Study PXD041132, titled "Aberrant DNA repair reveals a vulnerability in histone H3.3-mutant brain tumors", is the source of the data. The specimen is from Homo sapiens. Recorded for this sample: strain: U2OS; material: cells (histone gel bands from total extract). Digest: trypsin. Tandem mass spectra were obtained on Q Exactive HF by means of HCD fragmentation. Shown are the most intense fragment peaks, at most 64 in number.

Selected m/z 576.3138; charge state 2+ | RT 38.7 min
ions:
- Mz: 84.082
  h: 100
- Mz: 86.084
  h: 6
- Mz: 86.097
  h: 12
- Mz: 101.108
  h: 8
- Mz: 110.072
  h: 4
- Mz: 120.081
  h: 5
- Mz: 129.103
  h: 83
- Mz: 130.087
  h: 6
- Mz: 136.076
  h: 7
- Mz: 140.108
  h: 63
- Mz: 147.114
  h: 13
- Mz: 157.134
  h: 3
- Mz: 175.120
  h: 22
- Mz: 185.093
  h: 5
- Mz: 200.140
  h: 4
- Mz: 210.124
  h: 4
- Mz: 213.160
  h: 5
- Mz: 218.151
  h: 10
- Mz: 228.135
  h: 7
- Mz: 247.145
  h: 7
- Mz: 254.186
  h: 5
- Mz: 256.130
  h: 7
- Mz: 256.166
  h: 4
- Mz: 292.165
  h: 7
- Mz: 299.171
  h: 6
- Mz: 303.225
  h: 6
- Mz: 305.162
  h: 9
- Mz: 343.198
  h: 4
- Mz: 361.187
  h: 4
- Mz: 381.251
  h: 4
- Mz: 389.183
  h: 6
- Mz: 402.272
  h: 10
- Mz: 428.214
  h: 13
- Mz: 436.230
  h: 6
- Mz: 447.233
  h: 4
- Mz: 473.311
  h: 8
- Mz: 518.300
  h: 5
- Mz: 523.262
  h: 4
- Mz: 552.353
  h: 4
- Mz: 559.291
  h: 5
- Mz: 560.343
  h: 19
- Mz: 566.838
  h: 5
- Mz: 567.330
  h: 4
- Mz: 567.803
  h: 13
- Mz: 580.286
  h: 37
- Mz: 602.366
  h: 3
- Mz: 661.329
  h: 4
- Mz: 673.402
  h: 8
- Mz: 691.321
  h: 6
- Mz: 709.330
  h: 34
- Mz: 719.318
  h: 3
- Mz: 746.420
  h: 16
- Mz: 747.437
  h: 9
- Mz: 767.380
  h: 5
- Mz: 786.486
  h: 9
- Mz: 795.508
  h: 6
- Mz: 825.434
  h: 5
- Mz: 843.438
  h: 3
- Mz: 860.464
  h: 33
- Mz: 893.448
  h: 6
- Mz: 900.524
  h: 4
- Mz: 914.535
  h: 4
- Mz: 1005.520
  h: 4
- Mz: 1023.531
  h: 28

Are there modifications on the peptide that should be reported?
Yes, as follows: propionylation on K7.

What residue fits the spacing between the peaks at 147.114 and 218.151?
The difference is 71.037, which corresponds to alanine (A), residue mass 71.037.

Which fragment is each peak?
ion	m/z
y1	147.11
y2	218.15
y3	402.27
y4	473.31
y5	560.34
y6	746.42
y7	860.46
y8	1023.53
b2	292.17
b8	1005.52
y1-18	129.10
y1-17	130.09
y2-18	200.14
y7-17	843.44
b3-17	389.18
a1	101.11
prec-17^2+	567.80
int SAK[+56.0262]	343.20
imm(K-17)	84.08
imm(Y)	136.08

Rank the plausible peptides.
KYNWSAK[+56.0262]AK (90%)